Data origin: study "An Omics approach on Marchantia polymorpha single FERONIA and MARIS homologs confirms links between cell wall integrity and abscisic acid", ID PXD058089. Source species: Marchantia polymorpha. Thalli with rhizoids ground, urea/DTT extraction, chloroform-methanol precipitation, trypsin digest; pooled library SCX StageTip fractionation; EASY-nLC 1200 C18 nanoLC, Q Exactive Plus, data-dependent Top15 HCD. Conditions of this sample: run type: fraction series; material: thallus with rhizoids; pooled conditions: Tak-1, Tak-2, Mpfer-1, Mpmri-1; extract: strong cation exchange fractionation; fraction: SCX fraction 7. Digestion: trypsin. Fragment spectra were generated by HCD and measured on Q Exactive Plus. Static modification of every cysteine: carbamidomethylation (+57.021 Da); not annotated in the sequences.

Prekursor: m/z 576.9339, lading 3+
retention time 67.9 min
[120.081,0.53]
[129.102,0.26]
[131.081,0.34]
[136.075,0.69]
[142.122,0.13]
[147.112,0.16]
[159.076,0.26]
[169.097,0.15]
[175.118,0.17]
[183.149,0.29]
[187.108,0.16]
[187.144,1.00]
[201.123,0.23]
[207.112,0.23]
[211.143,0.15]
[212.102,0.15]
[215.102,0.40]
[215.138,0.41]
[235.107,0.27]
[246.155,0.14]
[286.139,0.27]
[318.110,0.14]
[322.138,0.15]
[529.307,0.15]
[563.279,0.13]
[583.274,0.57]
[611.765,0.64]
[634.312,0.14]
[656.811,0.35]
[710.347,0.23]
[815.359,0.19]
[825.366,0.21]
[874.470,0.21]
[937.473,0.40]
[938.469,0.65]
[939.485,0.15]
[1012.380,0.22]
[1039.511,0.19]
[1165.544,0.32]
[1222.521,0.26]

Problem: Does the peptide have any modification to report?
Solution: None.

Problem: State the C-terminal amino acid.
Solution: Arginine, i.e. R.

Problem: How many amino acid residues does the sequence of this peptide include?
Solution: It has 15 residues.

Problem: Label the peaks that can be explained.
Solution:
175.118	y1
246.155	y2
563.279	y5
710.347	y6
825.366	y7
1165.544	y10
583.274	y10^2
656.811	y11^2
815.359	y14^2
215.102	b2
286.139	b3
187.108	a2
318.110	internal DAM
120.081	imm. F

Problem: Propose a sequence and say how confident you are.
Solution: VDAMFPDKDFSTEAR
Certainty: firm, 99%

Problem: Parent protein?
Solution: AP-5 complex subunit zeta-1 (AXG93_786s1020, A0A176WIW2), residues 348 to 362.

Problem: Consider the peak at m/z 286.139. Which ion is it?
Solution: m/z 286.139 is due to b3, that is, the first 3 residues (VDA), charge 1+.